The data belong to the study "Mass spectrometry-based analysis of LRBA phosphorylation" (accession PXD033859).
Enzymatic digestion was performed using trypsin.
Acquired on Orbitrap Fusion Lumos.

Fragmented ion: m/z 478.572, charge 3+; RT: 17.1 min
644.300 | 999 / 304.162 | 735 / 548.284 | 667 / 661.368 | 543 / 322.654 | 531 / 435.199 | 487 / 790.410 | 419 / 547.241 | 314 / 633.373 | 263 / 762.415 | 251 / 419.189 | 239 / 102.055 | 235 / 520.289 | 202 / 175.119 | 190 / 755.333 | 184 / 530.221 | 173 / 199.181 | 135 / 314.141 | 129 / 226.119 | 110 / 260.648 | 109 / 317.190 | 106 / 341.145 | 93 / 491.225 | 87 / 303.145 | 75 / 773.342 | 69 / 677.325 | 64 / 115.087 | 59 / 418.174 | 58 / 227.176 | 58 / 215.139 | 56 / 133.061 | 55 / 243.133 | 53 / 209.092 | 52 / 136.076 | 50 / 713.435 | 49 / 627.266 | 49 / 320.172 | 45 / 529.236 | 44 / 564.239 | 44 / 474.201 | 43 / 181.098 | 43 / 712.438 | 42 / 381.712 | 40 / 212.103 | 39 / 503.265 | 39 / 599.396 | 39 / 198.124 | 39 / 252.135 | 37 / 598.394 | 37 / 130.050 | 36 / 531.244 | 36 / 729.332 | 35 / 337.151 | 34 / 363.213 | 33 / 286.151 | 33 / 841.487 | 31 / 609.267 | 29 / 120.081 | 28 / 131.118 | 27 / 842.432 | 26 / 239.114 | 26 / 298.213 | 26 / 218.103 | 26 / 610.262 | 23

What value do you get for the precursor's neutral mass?
A neutral mass of 1432.694 Da follows from (m/z − 1.00728) × 3.

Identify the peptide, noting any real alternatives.
1. YRDILEPQDER (prob. 99%)

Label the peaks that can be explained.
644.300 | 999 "y_5" / 304.162 | 735 "y_2" / 548.284 | 667 "b_4" / 661.368 | 543 "b_5" / 322.654 | 531 "y_5++" / 435.199 | 487 "b_3" / 790.410 | 419 "b_6" / 547.241 | 314 "?" / 633.373 | 263 "a_5" / 762.415 | 251 "a_6" / 419.189 | 239 "y_3" / 102.055 | 235 "E immonium" / 520.289 | 202 "a_4" / 175.119 | 190 "y_1" / 755.333 | 184 "y_6-H2O" / 530.221 | 173 "y_4-NH3" / 199.181 | 135 "internal-IL-CO" / 314.141 | 129 "y_5-NH3++" / 226.119 | 110 "internal-PQ" / 260.648 | 109 "?" / 317.190 | 106 "?" / 341.145 | 93 "internal-PQD" / 491.225 | 87 "?" / 303.145 | 75 "b_2-NH3" / 773.342 | 69 "y_6" / 677.325 | 64 "?" / 115.087 | 59 "?" / 418.174 | 58 "b_3-NH3" / 227.176 | 58 "internal-IL" / 215.139 | 56 "internal-LE-CO" / 133.061 | 55 "?" / 243.133 | 53 "internal-LE" / 209.092 | 52 "?" / 136.076 | 50 "Y immonium" / 713.435 | 49 "?" / 627.266 | 49 "?" / 320.172 | 45 "b_2" / 529.236 | 44 "y_4-H2O" / 564.239 | 44 "?" / 474.201 | 43 "?" / 181.098 | 43 "?" / 712.438 | 42 "?" / 381.712 | 40 "?" / 212.103 | 39 "?" / 503.265 | 39 "?" / 599.396 | 39 "?" / 198.124 | 39 "internal-PQ-CO" / 252.135 | 37 "?" / 598.394 | 37 "?" / 130.050 | 36 "?" / 531.244 | 36 "?" / 729.332 | 35 "?" / 337.151 | 34 "?" / 363.213 | 33 "?" / 286.151 | 33 "y_2-H2O" / 841.487 | 31 "?" / 609.267 | 29 "?" / 120.081 | 28 "?" / 131.118 | 27 "?" / 842.432 | 26 "?" / 239.114 | 26 "?" / 298.213 | 26 "?" / 218.103 | 26 "b_3++" / 610.262 | 23 "?"

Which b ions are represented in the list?
b2, b3, b4, b5 and b6.

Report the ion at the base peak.
The peak at m/z 644.300 belongs to y_5, i.e. the last 5 residues (PQDER), charge 1+.

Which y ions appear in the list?
y1, y2, y3, y5 and y6.

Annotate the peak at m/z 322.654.
The annotation at m/z 322.654 is y_5++, which stands for the last 5 residues (PQDER), charge 2+.